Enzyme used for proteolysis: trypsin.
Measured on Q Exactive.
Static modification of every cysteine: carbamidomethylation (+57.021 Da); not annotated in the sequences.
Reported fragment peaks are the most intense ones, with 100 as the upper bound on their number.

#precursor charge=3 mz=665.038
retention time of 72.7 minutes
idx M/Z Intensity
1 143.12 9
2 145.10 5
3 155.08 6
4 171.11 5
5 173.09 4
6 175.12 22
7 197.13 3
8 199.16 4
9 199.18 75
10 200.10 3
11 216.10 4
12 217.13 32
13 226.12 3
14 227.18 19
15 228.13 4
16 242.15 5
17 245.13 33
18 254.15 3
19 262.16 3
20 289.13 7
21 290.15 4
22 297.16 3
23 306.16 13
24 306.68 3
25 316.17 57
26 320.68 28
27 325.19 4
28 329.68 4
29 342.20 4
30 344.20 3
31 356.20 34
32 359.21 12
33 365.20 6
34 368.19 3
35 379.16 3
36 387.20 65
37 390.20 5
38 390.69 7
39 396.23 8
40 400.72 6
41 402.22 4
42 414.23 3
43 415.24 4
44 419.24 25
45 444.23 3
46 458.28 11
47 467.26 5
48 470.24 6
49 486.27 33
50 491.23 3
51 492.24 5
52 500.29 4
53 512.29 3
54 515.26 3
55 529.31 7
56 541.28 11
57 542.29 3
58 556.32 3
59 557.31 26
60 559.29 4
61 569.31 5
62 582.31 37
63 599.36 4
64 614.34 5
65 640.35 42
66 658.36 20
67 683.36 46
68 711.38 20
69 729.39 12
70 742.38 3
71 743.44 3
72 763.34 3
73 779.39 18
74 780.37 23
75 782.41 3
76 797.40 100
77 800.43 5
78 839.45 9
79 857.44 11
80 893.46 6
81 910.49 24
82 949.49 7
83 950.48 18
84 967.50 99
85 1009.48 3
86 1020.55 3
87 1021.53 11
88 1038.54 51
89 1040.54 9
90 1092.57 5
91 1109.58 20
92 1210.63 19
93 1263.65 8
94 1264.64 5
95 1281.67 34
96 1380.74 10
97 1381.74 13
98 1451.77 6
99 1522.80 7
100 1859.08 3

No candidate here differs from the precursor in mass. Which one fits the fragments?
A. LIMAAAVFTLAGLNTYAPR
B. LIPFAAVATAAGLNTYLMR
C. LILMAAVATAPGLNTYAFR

It is B, LIPFAAVATAAGLNTYLMR.

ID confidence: very strong, 99%
Peak assignments: 143.12 = internal-AV-CO; 145.10 = internal-AT-CO; 155.08 = internal-AT-H2O; 171.11 = internal-AV; 173.09 = internal-AT; 175.12 = y1+; 199.18 = a2+; 200.10 = internal-AAG; 216.10 = internal-NT; 217.13 = internal-PF-CO; 227.18 = b2+; 228.13 = internal-LN; 242.15 = internal-AAV; 245.13 = internal-PF; 289.13 = y2-NH3+; 290.15 = internal-FAA; 306.16 = y2+; 316.17 = internal-PFA; 356.20 = internal-AGLN; 379.16 = internal-NTY; 387.20 = internal-PFAA; 390.20 = y6-H2O++; 390.69 = y6-NH3++; 402.22 = y3-NH3+; 419.24 = y3+; 486.27 = internal-PFAAV; 557.31 = internal-PFAAVA; 582.31 = y4+; 683.36 = y5+; 779.39 = y6-H2O+; 780.37 = y6-NH3+; 797.40 = y6+; 893.46 = y7-NH3+; 910.49 = y7+; 949.49 = y8-H2O+; 950.48 = y8-NH3+; 967.50 = y8+; 1038.54 = y9+; 1092.57 = y10-NH3+; 1109.58 = y10+; 1210.63 = y11+; 1263.65 = y12-H2O+; 1264.64 = y12-NH3+; 1281.67 = y12+; 1380.74 = y13+; 1381.74 = y13+ iso1; 1451.77 = y14+; 1522.80 = y15+